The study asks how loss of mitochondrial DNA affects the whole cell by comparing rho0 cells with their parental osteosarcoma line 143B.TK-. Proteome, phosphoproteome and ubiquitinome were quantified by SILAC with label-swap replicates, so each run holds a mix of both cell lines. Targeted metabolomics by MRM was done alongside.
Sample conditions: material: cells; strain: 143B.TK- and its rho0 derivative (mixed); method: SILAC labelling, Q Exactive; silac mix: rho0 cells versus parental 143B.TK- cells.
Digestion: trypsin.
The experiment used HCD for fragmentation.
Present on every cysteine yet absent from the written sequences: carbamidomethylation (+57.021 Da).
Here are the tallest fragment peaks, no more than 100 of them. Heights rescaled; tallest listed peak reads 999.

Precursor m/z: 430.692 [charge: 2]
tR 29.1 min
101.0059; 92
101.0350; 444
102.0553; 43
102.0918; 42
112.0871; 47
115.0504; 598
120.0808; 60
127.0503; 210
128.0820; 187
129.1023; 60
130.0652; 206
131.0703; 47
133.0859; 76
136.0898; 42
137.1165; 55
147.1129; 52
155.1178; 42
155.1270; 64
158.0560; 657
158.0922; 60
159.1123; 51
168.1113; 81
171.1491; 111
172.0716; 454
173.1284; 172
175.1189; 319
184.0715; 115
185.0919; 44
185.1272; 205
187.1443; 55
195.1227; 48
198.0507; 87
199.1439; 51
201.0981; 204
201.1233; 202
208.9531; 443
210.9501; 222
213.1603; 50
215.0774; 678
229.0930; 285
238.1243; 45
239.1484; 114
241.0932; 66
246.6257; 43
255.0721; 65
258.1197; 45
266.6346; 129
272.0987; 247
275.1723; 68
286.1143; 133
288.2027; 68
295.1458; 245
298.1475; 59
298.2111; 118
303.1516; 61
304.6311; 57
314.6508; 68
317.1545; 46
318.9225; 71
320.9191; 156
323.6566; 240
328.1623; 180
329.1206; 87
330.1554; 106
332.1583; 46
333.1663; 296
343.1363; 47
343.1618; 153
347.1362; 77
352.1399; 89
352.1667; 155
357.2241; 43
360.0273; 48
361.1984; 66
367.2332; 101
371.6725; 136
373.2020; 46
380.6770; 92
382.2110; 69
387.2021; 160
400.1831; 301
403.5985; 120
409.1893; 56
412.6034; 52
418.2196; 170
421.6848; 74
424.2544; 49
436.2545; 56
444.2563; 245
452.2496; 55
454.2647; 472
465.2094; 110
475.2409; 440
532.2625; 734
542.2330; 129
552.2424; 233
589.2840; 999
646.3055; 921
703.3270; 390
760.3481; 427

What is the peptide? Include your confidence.
[+43.0058]-GGGGGGGGWR - almost certain, 99%

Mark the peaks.
y1 (175.1189) | y2 (361.1984) | y3 (418.2196) | y4 (475.2409) | y5 (532.2625) | y5++ (266.6346) | y6 (589.2840) | y6++ (295.1458) | y7 (646.3055) | y7++ (323.6566) | y8 (703.3270) | y8++ (352.1667) | y9 (760.3481) | y9++ (380.6770) | b1 (101.0350) | b2 (158.0560) | b3 (215.0774) | b4 (272.0987) | b5 (329.1206) | y1-NH3 (158.0922) | y5-NH3++ (258.1197) | p-H2O++ (421.6848) | int(GG) (115.0504) | int(GGG) (172.0716) | int(GGGG) (229.0930) | immonium R-NH3 (112.0871)